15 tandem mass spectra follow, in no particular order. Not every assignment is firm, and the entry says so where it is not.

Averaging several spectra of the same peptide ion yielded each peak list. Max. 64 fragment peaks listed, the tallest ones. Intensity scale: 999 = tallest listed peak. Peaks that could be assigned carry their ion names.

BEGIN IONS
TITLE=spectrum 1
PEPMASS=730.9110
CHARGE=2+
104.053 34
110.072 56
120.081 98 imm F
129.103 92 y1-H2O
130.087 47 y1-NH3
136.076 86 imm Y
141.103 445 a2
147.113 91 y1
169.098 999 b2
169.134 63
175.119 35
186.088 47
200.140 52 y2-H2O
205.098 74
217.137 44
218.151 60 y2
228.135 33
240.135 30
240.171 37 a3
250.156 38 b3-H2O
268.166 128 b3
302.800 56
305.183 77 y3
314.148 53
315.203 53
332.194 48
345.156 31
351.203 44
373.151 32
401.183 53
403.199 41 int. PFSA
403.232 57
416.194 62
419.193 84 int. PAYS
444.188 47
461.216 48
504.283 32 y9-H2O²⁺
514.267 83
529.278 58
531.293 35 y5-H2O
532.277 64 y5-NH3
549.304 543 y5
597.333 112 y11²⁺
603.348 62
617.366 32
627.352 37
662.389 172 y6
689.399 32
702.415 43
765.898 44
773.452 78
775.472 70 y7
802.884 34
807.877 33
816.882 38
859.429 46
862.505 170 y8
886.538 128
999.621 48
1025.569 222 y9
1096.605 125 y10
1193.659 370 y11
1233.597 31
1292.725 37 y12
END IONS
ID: APVPAYSILPFSAK
Match probability: 0.99
Order taken from the database: A1-P2, P10-F11

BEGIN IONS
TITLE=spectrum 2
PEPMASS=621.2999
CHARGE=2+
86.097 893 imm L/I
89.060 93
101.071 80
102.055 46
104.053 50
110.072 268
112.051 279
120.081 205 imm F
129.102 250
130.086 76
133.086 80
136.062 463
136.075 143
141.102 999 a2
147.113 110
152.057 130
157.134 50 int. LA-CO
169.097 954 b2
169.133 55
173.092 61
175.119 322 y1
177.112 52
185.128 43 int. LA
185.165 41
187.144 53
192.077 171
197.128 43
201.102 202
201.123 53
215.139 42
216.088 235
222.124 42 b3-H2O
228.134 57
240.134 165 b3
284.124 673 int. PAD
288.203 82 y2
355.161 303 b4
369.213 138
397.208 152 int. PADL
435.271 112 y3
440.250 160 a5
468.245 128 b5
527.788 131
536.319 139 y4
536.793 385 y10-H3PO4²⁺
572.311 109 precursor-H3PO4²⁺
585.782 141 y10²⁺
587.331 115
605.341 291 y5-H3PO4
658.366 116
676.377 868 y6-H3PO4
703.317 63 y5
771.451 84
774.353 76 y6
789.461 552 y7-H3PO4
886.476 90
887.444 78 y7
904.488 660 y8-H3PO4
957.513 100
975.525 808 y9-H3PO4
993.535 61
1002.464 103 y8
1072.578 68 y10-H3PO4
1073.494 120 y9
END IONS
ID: APADLAS[+79.9663]TFLR
Match probability: 0.98
Order taken from the database: none

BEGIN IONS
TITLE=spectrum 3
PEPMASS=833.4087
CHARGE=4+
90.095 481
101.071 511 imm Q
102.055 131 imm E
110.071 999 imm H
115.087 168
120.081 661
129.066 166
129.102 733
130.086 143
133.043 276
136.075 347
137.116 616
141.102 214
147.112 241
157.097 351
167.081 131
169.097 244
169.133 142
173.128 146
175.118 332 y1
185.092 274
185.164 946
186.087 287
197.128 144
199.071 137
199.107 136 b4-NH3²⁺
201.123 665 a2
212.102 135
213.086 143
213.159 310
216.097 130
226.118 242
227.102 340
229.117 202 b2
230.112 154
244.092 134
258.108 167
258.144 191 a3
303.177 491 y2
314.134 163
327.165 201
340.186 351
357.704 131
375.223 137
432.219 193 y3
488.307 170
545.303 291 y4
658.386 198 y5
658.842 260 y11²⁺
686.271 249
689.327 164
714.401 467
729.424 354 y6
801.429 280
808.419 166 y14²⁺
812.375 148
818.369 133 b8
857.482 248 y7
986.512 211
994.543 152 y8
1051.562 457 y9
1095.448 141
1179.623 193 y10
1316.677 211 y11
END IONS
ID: DIGKGMESVPSGGGSQDIIADHQGHQAIIEQR
Match probability: 0.90
Order taken from the database: D1-I2, G3-S8, V9-I18, I19-D21

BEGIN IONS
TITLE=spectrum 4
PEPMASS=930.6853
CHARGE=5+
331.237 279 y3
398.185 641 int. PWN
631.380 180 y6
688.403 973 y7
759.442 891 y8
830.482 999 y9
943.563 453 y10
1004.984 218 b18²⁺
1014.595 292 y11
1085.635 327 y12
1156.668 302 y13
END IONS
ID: DDFANETHRPLGPVVC[+57.0215]ISPWNFPLAIFTGQIAAALAAGNSVLAK
Match probability: 0.60

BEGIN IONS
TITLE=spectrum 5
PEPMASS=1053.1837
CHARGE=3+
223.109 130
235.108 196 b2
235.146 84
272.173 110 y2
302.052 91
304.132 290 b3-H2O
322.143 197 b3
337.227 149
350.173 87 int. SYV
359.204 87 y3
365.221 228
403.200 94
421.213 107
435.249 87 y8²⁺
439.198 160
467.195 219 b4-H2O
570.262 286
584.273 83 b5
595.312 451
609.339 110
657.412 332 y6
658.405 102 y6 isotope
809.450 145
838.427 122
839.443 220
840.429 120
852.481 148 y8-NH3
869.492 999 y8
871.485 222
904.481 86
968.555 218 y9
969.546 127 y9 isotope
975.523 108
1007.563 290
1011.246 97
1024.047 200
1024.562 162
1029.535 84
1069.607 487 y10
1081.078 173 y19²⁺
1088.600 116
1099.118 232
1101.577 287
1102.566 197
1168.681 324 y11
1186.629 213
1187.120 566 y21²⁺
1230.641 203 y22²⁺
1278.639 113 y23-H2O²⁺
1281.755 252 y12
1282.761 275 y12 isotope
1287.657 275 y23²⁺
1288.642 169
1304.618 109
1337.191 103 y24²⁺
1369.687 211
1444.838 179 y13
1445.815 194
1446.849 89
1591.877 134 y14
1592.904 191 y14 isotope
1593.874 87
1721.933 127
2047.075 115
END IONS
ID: AYSYVNSPDN[+0.9840]PDLEFYLVTVPDGKLSPR
Match probability: 0.98
Order taken from the database: A1-Y2, P8-D9, N10-E14, P21-D22, G23-L25, P27-R28

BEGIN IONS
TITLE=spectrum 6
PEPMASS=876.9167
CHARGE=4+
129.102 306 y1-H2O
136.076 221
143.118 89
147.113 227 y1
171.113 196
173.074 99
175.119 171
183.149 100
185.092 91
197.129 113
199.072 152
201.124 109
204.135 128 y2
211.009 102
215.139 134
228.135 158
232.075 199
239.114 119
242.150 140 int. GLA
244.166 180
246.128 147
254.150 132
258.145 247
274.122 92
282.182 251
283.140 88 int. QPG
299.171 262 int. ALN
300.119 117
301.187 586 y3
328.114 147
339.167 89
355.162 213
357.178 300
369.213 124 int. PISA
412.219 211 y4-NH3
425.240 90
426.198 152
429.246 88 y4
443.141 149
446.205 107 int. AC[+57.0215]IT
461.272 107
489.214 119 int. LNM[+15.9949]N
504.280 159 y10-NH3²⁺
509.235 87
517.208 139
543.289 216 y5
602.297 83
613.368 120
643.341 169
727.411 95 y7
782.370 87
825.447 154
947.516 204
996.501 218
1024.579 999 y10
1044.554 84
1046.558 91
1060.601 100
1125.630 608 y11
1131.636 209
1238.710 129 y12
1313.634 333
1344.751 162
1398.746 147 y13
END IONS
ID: C[+57.0215]REGVC[+57.0215]GSDGLNM[+15.9949]NGKNGLAC[+57.0215]ITPISALNQPGK
Match probability: 0.90
Order taken from the database: C1-A20, P24-S26, A27-L28

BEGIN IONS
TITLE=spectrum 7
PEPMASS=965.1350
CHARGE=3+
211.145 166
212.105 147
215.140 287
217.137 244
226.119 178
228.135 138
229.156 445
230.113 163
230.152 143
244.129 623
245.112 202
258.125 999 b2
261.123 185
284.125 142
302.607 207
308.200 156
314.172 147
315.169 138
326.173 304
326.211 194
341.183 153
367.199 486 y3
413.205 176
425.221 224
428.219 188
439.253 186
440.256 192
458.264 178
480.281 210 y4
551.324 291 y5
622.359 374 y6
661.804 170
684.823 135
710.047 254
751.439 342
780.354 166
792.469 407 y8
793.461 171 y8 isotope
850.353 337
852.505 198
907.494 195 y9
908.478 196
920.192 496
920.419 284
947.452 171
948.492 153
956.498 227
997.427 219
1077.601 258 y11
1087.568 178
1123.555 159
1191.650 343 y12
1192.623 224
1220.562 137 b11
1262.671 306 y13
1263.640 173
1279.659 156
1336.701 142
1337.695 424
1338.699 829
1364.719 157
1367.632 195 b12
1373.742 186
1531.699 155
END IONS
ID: AWIPHNDGTNNFYTANLGN[+0.9840]GIAAIGYK
Match probability: 0.90
Order taken from the database: A1-W2, I3-N11, Y13-T14, L17-G18, G20-I21, G25-K27

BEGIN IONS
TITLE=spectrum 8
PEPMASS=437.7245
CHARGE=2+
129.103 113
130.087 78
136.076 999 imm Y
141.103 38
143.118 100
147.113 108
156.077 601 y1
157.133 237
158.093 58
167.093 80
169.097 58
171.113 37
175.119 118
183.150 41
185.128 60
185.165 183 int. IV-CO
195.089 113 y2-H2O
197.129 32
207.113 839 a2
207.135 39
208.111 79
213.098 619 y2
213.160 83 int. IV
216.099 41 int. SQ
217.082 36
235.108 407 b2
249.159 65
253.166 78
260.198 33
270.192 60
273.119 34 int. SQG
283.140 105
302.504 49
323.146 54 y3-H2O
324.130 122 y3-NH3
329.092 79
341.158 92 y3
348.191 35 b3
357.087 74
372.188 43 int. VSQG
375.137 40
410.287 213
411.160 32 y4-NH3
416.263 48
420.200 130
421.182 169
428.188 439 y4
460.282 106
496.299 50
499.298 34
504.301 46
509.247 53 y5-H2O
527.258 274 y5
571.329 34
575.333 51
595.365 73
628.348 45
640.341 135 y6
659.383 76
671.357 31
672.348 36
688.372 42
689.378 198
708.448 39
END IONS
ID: AYIVSQGH
Match probability: 0.99
Order taken from the database: A1-Y2

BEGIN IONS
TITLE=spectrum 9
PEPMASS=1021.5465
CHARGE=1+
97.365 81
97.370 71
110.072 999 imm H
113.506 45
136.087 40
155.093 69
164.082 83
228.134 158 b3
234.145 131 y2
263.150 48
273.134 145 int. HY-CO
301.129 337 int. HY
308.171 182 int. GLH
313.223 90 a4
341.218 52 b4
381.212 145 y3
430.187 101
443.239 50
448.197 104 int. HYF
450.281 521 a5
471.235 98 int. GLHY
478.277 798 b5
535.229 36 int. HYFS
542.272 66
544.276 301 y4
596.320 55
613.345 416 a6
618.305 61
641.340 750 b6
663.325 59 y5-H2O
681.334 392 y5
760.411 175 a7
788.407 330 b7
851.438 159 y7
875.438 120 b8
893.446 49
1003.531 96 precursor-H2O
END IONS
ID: AVGLHYFSK
Match probability: 0.99
Order taken from the database: A1-V2

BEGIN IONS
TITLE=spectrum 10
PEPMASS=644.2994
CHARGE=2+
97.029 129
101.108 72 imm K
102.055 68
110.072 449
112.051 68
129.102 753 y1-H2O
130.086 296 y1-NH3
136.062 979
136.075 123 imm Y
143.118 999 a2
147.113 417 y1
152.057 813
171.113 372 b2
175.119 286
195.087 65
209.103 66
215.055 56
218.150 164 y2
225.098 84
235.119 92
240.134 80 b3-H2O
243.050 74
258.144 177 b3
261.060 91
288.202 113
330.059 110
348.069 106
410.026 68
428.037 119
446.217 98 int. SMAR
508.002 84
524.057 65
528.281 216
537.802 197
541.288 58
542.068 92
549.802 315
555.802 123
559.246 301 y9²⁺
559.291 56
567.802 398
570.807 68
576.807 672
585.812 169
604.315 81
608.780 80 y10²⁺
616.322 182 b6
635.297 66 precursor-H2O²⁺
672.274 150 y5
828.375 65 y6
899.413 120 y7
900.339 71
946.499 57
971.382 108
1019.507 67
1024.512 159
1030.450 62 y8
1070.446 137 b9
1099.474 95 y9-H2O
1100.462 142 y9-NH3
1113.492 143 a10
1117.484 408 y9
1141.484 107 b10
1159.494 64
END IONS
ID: AVSMARPY[+79.9663]NAK
Match probability: 0.99
Order taken from the database: P7-N9

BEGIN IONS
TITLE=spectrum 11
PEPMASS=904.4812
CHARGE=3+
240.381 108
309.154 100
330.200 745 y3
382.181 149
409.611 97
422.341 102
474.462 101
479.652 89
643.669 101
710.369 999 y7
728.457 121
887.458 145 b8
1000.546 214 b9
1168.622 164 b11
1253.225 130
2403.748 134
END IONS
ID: APVQTYQVLPAPGATPAEPLPPGEPTL
Match probability: 0.60

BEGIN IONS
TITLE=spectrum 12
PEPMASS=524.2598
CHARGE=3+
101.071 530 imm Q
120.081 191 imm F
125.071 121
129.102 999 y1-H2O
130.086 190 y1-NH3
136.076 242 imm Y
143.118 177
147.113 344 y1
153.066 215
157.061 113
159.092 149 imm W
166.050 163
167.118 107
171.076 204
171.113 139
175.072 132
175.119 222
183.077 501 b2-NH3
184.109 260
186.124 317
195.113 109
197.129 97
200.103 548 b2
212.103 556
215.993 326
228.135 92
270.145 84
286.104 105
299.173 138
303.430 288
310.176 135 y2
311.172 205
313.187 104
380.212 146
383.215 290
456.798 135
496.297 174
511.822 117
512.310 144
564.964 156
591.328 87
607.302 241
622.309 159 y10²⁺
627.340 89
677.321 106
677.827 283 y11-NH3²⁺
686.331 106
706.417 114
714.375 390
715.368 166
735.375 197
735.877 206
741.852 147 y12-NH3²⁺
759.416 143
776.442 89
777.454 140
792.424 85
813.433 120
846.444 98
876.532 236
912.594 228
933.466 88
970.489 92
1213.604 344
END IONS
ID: AQQSWNEKFAAYK
Match probability: 0.90
Order taken from the database: A1-Q2, S4-A11

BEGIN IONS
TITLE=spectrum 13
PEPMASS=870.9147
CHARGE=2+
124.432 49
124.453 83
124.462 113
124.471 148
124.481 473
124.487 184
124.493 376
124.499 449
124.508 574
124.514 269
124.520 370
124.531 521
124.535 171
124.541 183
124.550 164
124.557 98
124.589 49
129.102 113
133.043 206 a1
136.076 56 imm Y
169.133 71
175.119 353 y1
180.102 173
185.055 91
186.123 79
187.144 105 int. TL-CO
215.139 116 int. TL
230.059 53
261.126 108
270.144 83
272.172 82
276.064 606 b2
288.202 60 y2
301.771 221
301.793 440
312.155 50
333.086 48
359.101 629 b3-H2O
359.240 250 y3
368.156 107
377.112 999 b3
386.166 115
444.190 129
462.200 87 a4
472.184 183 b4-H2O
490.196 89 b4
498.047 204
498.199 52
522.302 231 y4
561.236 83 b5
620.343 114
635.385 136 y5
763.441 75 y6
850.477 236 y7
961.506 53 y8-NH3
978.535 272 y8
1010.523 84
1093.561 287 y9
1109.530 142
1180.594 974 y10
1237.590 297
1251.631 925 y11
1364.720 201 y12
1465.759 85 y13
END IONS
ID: C[+57.0215]DTLASDQSQLYALR
Match probability: 0.99
Order taken from the database: C1-D2

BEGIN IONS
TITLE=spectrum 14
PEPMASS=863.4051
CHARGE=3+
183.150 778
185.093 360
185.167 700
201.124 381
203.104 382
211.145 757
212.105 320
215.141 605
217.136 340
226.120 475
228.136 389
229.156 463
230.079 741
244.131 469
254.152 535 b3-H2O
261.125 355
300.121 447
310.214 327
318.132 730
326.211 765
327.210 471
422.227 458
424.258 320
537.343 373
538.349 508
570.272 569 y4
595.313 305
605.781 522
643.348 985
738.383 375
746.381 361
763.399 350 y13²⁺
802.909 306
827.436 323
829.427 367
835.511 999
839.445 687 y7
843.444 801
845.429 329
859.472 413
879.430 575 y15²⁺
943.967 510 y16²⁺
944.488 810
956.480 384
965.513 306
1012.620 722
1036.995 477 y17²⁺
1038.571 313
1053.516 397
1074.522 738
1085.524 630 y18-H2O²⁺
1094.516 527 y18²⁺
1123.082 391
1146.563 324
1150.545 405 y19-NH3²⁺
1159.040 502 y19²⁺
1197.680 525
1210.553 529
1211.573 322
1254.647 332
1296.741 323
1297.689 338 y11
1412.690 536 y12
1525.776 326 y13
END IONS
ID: ASIEDWETMIDTN[+0.9840]NKGLVYMTR
Match probability: 0.50
Not ruled out: ASIEDWETMIDTNN[+0.9840]KGLVYMTR [0.40]

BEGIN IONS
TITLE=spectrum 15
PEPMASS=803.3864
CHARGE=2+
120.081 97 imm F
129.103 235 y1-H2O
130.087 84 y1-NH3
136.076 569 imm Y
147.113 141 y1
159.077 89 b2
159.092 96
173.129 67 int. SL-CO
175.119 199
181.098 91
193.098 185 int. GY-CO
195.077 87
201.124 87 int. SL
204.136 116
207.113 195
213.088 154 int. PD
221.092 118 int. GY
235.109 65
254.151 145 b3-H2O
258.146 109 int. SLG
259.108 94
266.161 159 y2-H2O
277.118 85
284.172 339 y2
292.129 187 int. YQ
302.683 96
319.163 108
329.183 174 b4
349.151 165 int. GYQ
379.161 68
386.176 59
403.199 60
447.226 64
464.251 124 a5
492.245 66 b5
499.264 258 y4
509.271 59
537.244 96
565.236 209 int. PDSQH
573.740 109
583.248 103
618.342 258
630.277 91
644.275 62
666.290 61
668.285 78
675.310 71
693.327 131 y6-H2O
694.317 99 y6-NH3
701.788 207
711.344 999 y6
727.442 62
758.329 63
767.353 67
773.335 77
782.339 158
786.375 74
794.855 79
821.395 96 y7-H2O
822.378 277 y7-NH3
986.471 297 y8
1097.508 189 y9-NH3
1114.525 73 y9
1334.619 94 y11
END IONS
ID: ASLGYQFQPDSQHK
Match probability: 0.99
Order taken from the database: A1-S2, F7-Q8, P9-D10, S11-Q12

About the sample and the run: The specimen is from Escherichia coli. These are HCD spectra.